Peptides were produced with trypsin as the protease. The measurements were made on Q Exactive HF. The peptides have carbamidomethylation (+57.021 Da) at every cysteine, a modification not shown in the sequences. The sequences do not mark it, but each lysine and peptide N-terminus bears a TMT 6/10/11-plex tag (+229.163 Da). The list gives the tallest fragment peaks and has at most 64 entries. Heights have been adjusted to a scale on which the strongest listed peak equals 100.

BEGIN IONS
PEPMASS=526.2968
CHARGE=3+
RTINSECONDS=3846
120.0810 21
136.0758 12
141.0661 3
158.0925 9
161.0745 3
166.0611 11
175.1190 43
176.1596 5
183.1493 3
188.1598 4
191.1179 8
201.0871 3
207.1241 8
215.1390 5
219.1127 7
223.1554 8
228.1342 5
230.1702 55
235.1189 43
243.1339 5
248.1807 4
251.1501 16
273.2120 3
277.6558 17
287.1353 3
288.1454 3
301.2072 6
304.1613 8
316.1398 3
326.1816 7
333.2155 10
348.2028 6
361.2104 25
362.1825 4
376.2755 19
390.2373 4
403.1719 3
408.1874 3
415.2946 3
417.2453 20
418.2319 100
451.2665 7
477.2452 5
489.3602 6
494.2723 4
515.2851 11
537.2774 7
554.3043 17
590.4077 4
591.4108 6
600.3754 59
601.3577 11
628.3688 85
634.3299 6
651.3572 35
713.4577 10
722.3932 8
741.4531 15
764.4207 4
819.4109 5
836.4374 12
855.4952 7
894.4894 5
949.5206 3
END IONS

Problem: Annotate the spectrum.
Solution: y1 +R = 175.12; y2 +E = 304.16; y3 +L = 417.25; y4 +H = 554.30; y4²⁺ = 277.66; y5 +P = 651.36; y5²⁺ = 326.18; y6 +A = 722.39; y7 +N = 836.44; y8 +I = 949.52; b1 +M = 361.21; b2 +G = 418.23; b3 +P = 515.29; b4 +L = 628.37; b5 +I = 741.45; b6 +N = 855.50; y1-NH3 = 158.09; y2-NH3 = 287.14; y4-NH3 = 537.28; y5-NH3 = 634.33; y7-NH3 = 819.41; a1 = 333.22; a2 = 390.24; a4 = 600.38; a5 = 713.46; int PH-CO = 207.12; int LE-CO = 215.14; int HL-CO = 223.16; int IN = 228.13; int PH = 235.12; int LE = 243.13; int HL = 251.15; int PHL = 348.20; int PHLE = 477.25; cleaved tag = 230.17

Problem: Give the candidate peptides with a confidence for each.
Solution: MGPLINAPHLER (99%)

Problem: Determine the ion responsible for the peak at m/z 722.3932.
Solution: m/z 722.3932 is assigned as y6, that is, the last 6 residues (APHLER), charge 1+.

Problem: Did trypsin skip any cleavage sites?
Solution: No site was missed.

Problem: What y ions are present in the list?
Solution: y1, y2, y3, y4, y5, y6, y7 and y8.

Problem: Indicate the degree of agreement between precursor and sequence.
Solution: Theory gives m/z 526.2992; the error is then -4.6 ppm.